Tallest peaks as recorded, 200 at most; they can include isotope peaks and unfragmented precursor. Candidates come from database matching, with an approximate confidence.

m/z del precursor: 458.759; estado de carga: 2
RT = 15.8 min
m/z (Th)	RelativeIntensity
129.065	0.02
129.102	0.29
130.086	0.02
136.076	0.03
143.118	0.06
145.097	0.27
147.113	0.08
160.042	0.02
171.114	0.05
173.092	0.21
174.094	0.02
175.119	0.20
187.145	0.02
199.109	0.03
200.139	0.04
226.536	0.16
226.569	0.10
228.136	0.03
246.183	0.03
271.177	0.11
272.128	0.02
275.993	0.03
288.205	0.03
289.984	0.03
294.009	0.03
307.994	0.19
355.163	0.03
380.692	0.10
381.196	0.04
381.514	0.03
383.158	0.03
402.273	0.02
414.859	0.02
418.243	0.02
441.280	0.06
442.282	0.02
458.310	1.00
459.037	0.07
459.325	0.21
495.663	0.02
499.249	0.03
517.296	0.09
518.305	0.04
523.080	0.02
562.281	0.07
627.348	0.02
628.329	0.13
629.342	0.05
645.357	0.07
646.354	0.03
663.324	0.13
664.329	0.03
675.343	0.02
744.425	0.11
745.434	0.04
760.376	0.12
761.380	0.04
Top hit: LGTQDVGVK [99%]
PTMs: none
Molecular formula: C39H69N11O14
Share of listed intensity explained: 19%
Bond coverage: 6 of 8
Source protein: Kinase-like protein (DAEQUDRAFT_724392, A0A165S1D2)
Protein positions: 165-173
Observed mass: 915.503 Da
Matched peaks: 129.10 (y1-H2O), 130.09 (y1-NH3), 143.12 (a2), 147.11 (y1), 171.11 (b2), 246.18 (y2), 402.27 (y4), 517.30 (y5), 627.35 (y6-H2O), 628.33 (y6-NH3), 645.36 (y6), 646.35 (y6 isotope)

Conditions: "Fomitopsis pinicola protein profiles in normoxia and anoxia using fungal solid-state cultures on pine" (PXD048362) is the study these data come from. Taxon: Fomitopsis pinicola. The proteins underwent trypsin digestion. Recorded on Orbitrap Exploris 480.